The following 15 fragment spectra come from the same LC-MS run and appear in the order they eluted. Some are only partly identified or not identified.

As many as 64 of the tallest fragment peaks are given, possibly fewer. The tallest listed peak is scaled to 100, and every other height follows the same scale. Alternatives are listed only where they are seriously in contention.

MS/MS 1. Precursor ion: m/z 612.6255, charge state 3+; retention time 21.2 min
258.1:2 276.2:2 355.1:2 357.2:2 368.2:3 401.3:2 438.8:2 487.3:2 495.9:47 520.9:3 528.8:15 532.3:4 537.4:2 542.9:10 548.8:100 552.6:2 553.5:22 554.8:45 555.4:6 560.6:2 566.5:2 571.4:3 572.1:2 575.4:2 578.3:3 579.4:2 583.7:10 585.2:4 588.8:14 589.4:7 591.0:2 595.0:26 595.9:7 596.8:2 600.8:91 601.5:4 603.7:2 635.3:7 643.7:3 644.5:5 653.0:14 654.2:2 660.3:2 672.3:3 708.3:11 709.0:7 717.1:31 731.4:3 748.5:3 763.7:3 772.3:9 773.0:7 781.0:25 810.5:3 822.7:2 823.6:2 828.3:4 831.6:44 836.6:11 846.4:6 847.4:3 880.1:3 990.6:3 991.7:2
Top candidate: SSTQQQAN[+0.9840]NKLTEEEK
P(correct): 90%
Next best: SSTQQQANN[+0.9840]KLTEEEK, 10%
Too few site-determining ions to place the modification firmly.
Monoisotopic mass: 1834.8545 Da; Precursor error: +0.1 ppm; Share of listed intensity explained: 44%; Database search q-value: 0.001
Explained peaks, taking the likeliest candidate: y8^2 (495.9), b5 (532.3), y9^2 (553.5), y14^3 (554.8), y15^3 (583.7), y10^2 (588.8), b11^2 (601.5), y5 (635.3), y11^2 (653.0), y12^2 (717.1), y6 (748.5), y13^2 or b14^2 (781.0), y14^2 (831.6), b15-18^2 (836.6), b8 (846.4), b8+i (847.4), y8 (990.6), y8+i (991.7)

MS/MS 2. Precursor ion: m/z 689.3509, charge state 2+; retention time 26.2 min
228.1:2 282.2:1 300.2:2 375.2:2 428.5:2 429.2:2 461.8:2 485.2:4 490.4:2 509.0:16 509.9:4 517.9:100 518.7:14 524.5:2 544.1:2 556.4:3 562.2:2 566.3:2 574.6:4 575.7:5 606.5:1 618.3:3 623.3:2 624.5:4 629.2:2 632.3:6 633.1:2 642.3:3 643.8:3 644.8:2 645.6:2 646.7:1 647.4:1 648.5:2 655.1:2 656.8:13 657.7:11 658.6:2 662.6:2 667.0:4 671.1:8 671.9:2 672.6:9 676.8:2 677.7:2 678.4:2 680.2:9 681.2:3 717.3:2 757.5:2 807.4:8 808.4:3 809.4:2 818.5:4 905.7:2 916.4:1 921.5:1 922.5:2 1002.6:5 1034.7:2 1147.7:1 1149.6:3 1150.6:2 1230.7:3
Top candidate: INDESTVKDVEK via the M+1 peak
P(correct): 99%
Monoisotopic mass: 1375.6831 Da; Share of listed intensity explained: 46%; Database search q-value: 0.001
Explained peaks: y9-18^2 (509.0), y9^2 (517.9), y5 (618.3), b6-18 (642.3), precursor-18^2 (680.2), y7 (818.5), b9 (1002.6), y9 (1034.7), y10 (1149.6), y10+i (1150.6), b11 (1230.7)

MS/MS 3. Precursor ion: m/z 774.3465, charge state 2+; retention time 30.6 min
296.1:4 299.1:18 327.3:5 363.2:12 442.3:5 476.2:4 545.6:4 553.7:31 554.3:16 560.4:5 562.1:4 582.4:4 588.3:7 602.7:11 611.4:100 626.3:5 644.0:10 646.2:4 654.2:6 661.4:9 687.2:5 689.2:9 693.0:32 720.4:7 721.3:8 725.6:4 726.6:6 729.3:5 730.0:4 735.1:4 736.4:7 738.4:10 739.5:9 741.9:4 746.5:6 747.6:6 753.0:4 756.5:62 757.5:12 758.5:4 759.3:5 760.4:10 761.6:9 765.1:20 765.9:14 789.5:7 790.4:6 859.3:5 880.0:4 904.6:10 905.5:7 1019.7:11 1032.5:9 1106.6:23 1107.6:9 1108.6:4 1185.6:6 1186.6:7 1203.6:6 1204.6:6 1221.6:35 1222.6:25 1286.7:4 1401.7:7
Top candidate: YYN[+0.9840]SDDKNAITDK
P(correct): 99%
Monoisotopic mass: 1546.6787 Da; Precursor error: -0.2 ppm; Share of listed intensity explained: 56%; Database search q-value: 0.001
Explained peaks: a2 (299.1), y3 (363.2), b3 (442.3), y4 (476.2), y10^2 (553.7), y11^2 (611.4), b5-18 (626.3), b11^2 or b5 (644.0), y6 (661.4), y12^2 (693.0), b6 (759.3), precursor-18^2 (765.1), y7 (789.5), y8 (904.6), y8+i (905.5), y9 (1019.7), y10 (1106.6), y10+i (1107.6), b10 (1185.6), y11-18 (1203.6), y11 (1221.6), y11+i (1222.6), b11 (1286.7), b12 (1401.7)

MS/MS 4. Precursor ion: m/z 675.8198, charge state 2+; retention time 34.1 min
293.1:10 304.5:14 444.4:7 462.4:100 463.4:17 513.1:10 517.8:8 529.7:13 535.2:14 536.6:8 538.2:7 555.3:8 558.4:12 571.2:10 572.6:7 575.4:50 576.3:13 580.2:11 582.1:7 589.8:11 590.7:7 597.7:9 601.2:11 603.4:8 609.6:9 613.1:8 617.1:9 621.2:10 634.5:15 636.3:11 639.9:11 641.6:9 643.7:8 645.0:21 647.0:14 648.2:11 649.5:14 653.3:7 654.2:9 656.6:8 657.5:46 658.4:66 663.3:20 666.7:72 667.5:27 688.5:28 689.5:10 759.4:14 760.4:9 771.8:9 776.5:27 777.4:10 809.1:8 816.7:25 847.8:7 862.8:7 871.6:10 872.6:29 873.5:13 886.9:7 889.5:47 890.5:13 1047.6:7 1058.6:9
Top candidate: M[+31.9898]ENQQLLGTER
P(correct): 85%
Monoisotopic mass: 1349.6245 Da; Precursor error: +0.4 ppm; Share of listed intensity explained: 55%; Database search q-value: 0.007
Explained peaks: b2 (293.1), y2 (304.5), y4-18 (444.4), y4 (462.4), y4+i (463.4), b4 (535.2), y5-17 (558.4), y5 (575.4), y5+i (576.3), b5 (663.3), precursor-18^2 (666.7), y6 (688.5), y6+i (689.5), b6-17 (759.4), b6-17+i (760.4), b6 (776.5), b6+i (777.4), y7 (816.7), b7-18 (871.6), b7-17 (872.6), b7-17+i (873.5), b7 (889.5), b7+i (890.5), b9 (1047.6), y9 (1058.6)

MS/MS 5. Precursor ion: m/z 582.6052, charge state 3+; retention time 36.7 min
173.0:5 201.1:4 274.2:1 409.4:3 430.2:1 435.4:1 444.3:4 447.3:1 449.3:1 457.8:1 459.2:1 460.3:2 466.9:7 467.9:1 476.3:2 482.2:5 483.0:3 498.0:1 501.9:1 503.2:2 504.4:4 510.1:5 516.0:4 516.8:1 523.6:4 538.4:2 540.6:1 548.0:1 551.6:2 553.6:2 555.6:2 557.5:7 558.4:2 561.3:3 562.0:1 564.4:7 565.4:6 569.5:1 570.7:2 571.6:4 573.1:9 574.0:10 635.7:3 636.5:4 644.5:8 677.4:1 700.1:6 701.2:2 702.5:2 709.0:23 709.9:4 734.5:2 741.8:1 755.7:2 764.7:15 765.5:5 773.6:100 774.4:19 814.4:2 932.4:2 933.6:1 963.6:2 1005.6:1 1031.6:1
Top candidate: SLEEQNLN[+0.9840]DHM[+15.9949]TGIK
P(correct): 95%
Monoisotopic mass: 1744.7938 Da; Precursor error: -0.0 ppm; Share of listed intensity explained: 48%; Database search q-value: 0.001
Explained peaks: a2 (173.0), b2 (201.1), y7^2 (409.4), y9^2 (523.6), y11^2 (644.5), y6 (702.5), y12^2 (709.0), y13-18^2 or y13-17^2 (764.7), y13^2 (773.6)

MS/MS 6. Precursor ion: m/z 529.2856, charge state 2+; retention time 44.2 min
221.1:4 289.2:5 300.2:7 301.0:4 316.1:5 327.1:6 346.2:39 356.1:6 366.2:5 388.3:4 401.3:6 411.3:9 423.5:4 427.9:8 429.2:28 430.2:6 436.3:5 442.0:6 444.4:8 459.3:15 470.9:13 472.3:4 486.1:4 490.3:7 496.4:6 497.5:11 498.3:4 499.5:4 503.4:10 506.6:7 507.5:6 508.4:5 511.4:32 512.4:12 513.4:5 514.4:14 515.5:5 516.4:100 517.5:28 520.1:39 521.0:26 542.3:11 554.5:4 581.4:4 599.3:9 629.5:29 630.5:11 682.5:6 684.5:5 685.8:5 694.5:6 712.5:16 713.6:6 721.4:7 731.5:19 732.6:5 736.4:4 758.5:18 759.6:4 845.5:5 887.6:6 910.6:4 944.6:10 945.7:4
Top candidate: LGQ[+0.9840]EIGLGNR
P(correct): 99%
Monoisotopic mass: 1056.5564 Da; Precursor error: +0.3 ppm; Share of listed intensity explained: 61%; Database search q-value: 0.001
Explained peaks: y2 (289.2), b3 (300.2), y3 (346.2), a4 (401.3), b4-18 (411.3), b4 (429.2), b4+i (430.2), y8^2 (444.4), y4 (459.3), a5 (514.4), y5 (516.4), y5+i (517.5), precursor-18^2 (520.1), b5 (542.3), b6-18 (581.4), b6 (599.3), y6 (629.5), y6+i (630.5), b7-18 (694.5), b7 (712.5), b7+i (713.6), y7 (758.5), y7+i (759.6), y8 (887.6), y9 (944.6), y9+i (945.7)

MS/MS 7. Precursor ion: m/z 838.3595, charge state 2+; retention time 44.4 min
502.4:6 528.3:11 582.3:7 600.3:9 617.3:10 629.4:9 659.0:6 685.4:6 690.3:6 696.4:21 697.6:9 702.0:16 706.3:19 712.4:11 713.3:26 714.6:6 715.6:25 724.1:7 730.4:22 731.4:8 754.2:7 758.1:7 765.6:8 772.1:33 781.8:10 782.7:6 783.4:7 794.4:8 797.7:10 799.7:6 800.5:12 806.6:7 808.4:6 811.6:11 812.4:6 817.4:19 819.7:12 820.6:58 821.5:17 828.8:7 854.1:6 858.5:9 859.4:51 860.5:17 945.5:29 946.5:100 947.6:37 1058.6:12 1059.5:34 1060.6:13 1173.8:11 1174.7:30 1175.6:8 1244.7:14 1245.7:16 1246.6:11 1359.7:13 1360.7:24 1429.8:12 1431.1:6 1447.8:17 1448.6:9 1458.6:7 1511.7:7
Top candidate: NNSDADLSN[+0.9840]DTFYAK
P(correct): 95%
Monoisotopic mass: 1674.7009 Da; Precursor error: +2.1 ppm; Share of listed intensity explained: 56%; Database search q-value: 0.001
Explained peaks: b5 (502.4), y4 (528.3), b6-17 (600.3), b6 (617.3), y5 (629.4), b7-18 (712.4), b7-17 (713.3), y13-18^2 (715.6), b7 (730.4), b7+i (731.4), b8-17 (800.5), b8 (817.4), y7 (859.4), y7+i (860.5), y8 (946.5), y8+i (947.6), y9 (1059.5), y9+i (1060.6), y10 (1174.7), y10+i (1175.6), y11 (1245.7), y11+i (1246.6), y12 (1360.7), y13 (1447.8), y13+i (1448.6), b13 (1458.6), b14-18 (1511.7)

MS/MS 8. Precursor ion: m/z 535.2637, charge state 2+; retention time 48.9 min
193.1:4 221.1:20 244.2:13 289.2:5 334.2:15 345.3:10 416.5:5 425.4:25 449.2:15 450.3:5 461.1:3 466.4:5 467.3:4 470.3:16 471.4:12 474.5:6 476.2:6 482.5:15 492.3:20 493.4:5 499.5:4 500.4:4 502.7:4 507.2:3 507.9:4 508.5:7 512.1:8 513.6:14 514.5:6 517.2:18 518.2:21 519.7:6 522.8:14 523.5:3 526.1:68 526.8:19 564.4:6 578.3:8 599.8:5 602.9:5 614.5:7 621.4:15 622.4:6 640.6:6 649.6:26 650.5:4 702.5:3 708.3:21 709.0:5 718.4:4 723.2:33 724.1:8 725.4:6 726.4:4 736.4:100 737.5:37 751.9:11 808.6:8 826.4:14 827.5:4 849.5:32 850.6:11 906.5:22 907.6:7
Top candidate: YGLN[+0.9840]EFTPK
P(correct): 99%
Monoisotopic mass: 1068.5128 Da; Precursor error: +0.1 ppm; Share of listed intensity explained: 59%; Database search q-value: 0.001
Explained peaks: a2 (193.1), b2 (221.1), y2 (244.2), b3 (334.2), y3 (345.3), y7^2 (425.4), b4 (449.2), b4+i (450.3), y4 (492.3), y4+i (493.4), precursor-18^2 (526.1), b5 (578.3), y5 (621.4), y5+i (622.4), b6-17 (708.3), y6-18 (718.4), b6 (725.4), y6 (736.4), y6+i (737.5), b7 (826.4), b7+i (827.5), y7 (849.5), y7+i (850.6), y8 (906.5), y8+i (907.6)

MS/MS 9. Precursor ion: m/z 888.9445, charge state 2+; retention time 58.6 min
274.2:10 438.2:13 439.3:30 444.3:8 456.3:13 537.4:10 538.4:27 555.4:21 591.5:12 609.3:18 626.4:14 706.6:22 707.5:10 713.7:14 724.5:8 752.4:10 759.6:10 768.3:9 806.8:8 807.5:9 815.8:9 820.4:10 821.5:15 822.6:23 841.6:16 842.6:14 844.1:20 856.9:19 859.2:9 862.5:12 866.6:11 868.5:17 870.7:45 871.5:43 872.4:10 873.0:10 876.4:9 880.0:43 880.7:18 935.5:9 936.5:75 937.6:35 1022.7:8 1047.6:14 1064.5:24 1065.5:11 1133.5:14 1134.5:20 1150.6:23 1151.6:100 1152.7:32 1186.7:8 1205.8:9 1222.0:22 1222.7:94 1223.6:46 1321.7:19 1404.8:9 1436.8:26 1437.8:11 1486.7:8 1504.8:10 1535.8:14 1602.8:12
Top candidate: QIVDVASQN[+0.9840]DDFAVVR
P(correct): 85%
Next best: QIVDVASQ[+0.9840]NDDFAVVR, 10%
Too few site-determining ions to place the modification firmly.
Monoisotopic mass: 1775.8690 Da; Precursor error: +3.1 ppm; Share of listed intensity explained: 65%; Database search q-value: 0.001
Explained peaks, taking the likeliest candidate: y2 (274.2), b4-18 (438.2), b4-17 (439.3), y4 (444.3), b4 (456.3), b5-18 (537.4), b5-17 (538.4), b5 (555.4), y5 (591.5), b6-17 (609.3), b6 (626.4), y6 (706.6), y6+i (707.5), y14-18^2 (759.6), y7 (821.5), b8 (841.6), precursor-18^2 (880.0), y8 (936.5), y8+i (937.6), y9-17 (1047.6), y9 (1064.5), y9+i (1065.5), y10 (1151.6), y10+i (1152.7), b11 (1186.7), y11 (1222.7), y11+i (1223.6), y12 (1321.7), b13 (1404.8), y13 (1436.8), y13+i (1437.8), b14-17 (1486.7), y14 (1535.8), b15 (1602.8)

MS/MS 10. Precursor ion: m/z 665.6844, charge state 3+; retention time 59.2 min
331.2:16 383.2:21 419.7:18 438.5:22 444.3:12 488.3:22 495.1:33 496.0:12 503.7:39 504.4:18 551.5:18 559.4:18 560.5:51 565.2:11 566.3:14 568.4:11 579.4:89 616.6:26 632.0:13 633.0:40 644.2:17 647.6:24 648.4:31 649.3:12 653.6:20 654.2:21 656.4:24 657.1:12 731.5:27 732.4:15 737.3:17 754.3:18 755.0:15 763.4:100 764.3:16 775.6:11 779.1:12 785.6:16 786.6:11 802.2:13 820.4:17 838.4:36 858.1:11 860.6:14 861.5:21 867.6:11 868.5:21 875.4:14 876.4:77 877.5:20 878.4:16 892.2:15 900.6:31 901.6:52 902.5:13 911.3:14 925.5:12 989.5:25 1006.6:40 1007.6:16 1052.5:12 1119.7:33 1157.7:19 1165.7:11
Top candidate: PAIGVGAGNTPAIIDDSADIK
P(correct): 90%
Monoisotopic mass: 1994.0320 Da; Precursor error: -0.3 ppm; Share of listed intensity explained: 47%; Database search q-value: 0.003
Explained peaks: b10^2 (419.7), b12^2 (503.7), b13-18^2 (551.5), b13^2 (560.5), b7 (566.3), y11^2 (579.4), y6 (648.4), y6+i (649.3), b9 (737.3), y7 (763.4), y7+i (764.3), b17^2 (775.6), b10 (838.4), b19^2 (868.5), y8 (876.4), y8+i (877.5), y9 (989.5), b12 (1006.6), b12+i (1007.6), b13 (1119.7), y11 (1157.7)

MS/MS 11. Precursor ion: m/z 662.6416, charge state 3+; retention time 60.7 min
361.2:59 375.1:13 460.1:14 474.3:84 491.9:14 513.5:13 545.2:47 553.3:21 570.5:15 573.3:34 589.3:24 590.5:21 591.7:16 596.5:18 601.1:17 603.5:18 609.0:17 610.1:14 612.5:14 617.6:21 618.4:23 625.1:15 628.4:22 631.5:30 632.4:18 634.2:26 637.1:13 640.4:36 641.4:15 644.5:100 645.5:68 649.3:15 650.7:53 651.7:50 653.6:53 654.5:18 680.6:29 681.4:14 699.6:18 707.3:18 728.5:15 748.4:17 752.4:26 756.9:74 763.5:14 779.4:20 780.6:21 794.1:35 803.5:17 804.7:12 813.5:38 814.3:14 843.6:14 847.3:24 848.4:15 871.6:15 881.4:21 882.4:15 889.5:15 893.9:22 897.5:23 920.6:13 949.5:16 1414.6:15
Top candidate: GAW[+31.9898]LEYETDSNDVISVR
P(correct): 85%
Monoisotopic mass: 1984.9014 Da; Precursor error: +0.8 ppm; Share of listed intensity explained: 30%; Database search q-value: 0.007
Explained peaks: y3 (361.2), b4 (460.1), y4 (474.3), b8^2 (491.9), y10^2 (553.3), y5 (573.3), b5 (589.3), y12^2 (699.6), b12^2 (707.3), b6 (752.4), b13^2 (756.9), b14^2 (813.5), b7 (881.4), b7+i (882.4), y8 (889.5), b16-18^2 (897.5)

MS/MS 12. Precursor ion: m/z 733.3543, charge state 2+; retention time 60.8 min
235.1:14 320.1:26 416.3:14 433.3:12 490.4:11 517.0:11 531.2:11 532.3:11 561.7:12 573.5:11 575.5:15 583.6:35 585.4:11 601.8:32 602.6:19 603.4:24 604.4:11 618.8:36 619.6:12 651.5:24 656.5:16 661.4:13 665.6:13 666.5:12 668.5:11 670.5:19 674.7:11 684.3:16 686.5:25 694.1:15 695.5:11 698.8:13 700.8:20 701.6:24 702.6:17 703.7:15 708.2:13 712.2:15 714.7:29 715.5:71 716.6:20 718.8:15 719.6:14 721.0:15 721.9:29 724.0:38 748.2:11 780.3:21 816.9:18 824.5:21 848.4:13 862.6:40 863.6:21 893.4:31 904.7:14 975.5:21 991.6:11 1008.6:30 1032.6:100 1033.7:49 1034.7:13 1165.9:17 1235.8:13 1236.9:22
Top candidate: DFGIGINEEDISR via the M+1 peak
P(correct): 99%
Monoisotopic mass: 1463.6892 Da; Share of listed intensity explained: 33%; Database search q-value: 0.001
Explained peaks: a2 (235.1), b3 (320.1), b4 (433.3), y4 or b5 (490.4), y9^2 (517.0), y10^2 (573.5), b6-18 (585.4), y11^2 (601.8), b6 (603.4), b6+i (604.4), precursor-18^2 (724.0), y7 (862.6), y7+i (863.6), y8 or b9 (975.5), y9 (1032.6), y9+i (1033.7)

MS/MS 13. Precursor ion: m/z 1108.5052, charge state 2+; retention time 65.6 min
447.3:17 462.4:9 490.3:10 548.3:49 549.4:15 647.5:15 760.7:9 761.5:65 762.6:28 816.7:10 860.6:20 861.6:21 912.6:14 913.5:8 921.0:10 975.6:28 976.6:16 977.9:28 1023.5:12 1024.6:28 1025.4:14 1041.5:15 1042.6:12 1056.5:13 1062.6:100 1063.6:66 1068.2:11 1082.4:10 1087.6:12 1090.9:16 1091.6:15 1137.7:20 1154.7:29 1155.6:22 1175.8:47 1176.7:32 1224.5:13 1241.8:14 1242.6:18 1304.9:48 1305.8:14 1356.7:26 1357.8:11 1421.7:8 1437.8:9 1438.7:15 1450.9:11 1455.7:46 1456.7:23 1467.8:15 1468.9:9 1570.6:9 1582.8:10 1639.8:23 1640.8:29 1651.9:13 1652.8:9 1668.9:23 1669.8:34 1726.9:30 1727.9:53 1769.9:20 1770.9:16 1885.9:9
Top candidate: DFNISGDYELSDVNVTN[+0.9840]GQK
P(correct): 80%
Next best: DFNISGDYELSDVNVTNGQ[+0.9840]K, 10%
Too few site-determining ions to place the modification firmly.
Explained peaks, taking the likeliest candidate: y4 (447.3), a4 (462.4), b4 (490.3), y5 (548.3), y6 (647.5), y7 (761.5), y7+i (762.6), y8 (860.6), b8 (912.6), b8+i (913.5), y9 (975.6), y9+i (976.6), b9-18 (1023.5), b9-17 (1024.6), b9-17+i (1025.4), b9 (1041.5), b9+i (1042.6), y10 (1062.6), y10+i (1063.6), b10-17 (1137.7), b10 (1154.7), b10+i (1155.6), y11 (1175.8), y11+i (1176.7), b11 (1241.8), y12 (1304.9), y12+i (1305.8), b12 (1356.7), b12+i (1357.8), b13-18 (1437.8), b13-17 (1438.7), b13 (1455.7), b13+i (1456.7), y13 (1467.8), y13+i (1468.9), y14 (1582.8), y15 (1639.8), b15 (1668.9), y16 (1726.9), b16 (1769.9), b16+i (1770.9)

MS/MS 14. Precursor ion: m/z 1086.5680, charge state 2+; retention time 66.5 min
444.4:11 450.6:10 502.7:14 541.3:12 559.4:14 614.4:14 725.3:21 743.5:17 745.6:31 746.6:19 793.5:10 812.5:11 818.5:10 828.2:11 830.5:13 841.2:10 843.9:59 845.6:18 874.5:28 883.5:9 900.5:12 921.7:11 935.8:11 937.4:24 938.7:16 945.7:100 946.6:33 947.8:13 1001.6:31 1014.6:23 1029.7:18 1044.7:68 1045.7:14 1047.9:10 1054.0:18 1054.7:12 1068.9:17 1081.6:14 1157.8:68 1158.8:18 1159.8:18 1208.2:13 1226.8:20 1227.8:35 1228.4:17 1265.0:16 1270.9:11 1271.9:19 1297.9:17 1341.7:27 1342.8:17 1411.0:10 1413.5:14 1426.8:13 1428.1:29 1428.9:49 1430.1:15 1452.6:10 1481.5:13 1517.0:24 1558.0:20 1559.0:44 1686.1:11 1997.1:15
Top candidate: VAEGEKESAILVAEGEAEAIR via the M+1 peak
P(correct): 99%
Monoisotopic mass: 2170.1117 Da; Share of listed intensity explained: 53%; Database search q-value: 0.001
Explained peaks: y5 (559.4), b6 (614.4), b7 (743.5), y7 (745.6), y7+i (746.6), b8-18 (812.5), b8 (830.5), y16^2 (843.9), y8 (874.5), b9-18 (883.5), y9 (945.7), y9+i (946.6), b10 (1014.6), y10 (1044.7), y10+i (1045.7), y11 (1157.8), y11+i (1158.8), b12 (1226.8), y12 (1270.9), b13 (1297.9), y14-18 (1411.0), b14 (1426.8), y14 (1428.9), y14+i (1430.1), y15 (1558.0), y16 (1686.1), b20 (1997.1)

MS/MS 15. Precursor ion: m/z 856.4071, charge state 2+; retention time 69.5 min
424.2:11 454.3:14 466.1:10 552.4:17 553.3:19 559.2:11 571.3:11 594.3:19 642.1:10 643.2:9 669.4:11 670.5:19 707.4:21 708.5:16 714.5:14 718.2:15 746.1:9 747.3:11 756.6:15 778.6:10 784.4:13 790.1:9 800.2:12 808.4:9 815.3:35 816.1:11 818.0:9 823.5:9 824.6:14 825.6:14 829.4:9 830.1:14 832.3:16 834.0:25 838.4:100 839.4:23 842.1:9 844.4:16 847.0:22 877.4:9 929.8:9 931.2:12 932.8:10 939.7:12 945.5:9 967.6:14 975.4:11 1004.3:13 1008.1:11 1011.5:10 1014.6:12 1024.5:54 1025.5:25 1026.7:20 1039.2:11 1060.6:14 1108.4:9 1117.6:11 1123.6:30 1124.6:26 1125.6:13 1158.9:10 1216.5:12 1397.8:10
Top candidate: QSVSSVVGEMLQDGM[+15.9949]K via the M+1 peak
P(correct): 90%
Monoisotopic mass: 1709.7964 Da; Share of listed intensity explained: 39%; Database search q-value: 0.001
Explained peaks: y4 (466.1), b6-17 (571.3), y5 (594.3), b7-18 (669.4), b7-17 (670.5), y6 (707.4), y7 (838.4), y7+i (839.4), precursor-18^2 (847.0), y8 (967.6), y9 (1024.5), y9+i (1025.5), b11 (1117.6), y10 (1123.6), y10+i (1124.6)

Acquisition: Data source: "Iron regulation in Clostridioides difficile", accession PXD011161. The analysed material came from Clostridioides difficile 050-P50-2011. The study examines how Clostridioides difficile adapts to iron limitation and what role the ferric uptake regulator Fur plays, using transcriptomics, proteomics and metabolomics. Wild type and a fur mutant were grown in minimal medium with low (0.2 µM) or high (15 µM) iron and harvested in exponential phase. The sample: material: cells (cytoplasmic proteome); genotype: wild type; treatment: high iron; dose: 15 µM iron; time: exponential growth phase; medium: Clostridium difficile minimal medium (CDMM). Digestion of the proteins employed trypsin. The measurements used LTQ Orbitrap Elite as the mass spectrometer and CID for fragmentation. Fragment masses are of low resolution, good to about 0.5 m/z.